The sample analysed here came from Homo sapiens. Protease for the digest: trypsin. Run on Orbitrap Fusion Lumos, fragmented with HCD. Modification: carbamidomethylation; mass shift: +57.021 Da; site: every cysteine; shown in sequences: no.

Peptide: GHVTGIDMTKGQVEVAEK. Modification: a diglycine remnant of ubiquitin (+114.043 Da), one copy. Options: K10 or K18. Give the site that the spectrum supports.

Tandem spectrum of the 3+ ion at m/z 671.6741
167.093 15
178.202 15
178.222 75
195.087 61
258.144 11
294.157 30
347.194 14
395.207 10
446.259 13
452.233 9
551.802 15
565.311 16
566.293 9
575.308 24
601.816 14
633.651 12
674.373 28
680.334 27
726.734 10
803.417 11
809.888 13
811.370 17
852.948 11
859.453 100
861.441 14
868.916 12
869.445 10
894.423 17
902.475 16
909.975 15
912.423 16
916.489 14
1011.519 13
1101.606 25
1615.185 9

A modification at K10 accounts for y5 at 575.308, y6 at 674.373 and y8 at 859.453, whereas one at K18 does not. Modification site K10, peptide GHVTGIDMTK[GG]GQVEVAEK.

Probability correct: 0.99
Annotated peaks: {"a2": 167.093, "b2": 195.087, "y2-H2O": 258.144, "b3": 294.157, "y3": 347.194, "b4": 395.207, "y4": 446.259, "b5": 452.233, "b6": 565.311, "y5": 575.308, "y10^2+": 601.816, "y6": 674.373, "b7": 680.334, "b8": 811.370, "y8": 859.453, "b16^2+": 869.445, "b9-H2O": 894.423, "y16^2+": 909.975, "b9": 912.423, "y9": 1101.606}